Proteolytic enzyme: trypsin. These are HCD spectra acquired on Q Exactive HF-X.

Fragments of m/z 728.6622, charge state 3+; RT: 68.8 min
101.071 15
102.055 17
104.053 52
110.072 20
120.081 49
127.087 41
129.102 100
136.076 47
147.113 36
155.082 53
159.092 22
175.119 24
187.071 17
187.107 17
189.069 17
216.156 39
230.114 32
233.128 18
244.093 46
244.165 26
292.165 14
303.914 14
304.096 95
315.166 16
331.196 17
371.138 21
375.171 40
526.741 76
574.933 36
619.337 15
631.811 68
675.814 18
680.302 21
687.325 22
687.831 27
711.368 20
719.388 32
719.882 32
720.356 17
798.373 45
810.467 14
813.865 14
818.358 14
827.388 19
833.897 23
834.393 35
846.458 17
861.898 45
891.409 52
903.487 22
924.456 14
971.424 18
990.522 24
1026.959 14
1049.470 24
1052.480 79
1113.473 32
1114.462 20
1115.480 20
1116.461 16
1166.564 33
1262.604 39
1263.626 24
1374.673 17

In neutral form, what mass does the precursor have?
2182.965 Da, where the mass equals 3 times (m/z − 1.00728).

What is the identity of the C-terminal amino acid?
Arginine, symbol R.

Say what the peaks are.
- 175.119: y1 +R
- 818.358: y7
- 1052.480: y9 +PH
- 526.741: y9²⁺
- 1262.604: y11 +PL
- 631.811: y11²⁺
- 798.373: y14²⁺ +GFE
- 833.897: y15²⁺ +A
- 891.409: y16²⁺ +D
- 1026.959: y19²⁺ +GDV
- 189.069: b2 +MG
- 304.096: b3 +D
- 687.325: y12-H2O²⁺
- 244.093: internal DAG
- 101.071: Imm-Q
- 102.055: Imm-E
- 104.053: Imm-M
- 110.072: Imm-H
- 120.081: Imm-F
- 687.831: y12-H2O²⁺ M+1
- 834.393: y15²⁺ M+1

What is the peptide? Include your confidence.
1) MGDVDAGFEPLPHEEEAQGR | 0.99

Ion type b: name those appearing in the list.
b2 and b3.

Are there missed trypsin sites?
No missed sites.

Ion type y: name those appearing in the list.
y1, y7, y9, y11, y14, y15, y16 and y19.

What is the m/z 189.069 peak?
m/z 189.069 is labelled b2, which refers to the first 2 residues (MG), charge 1+.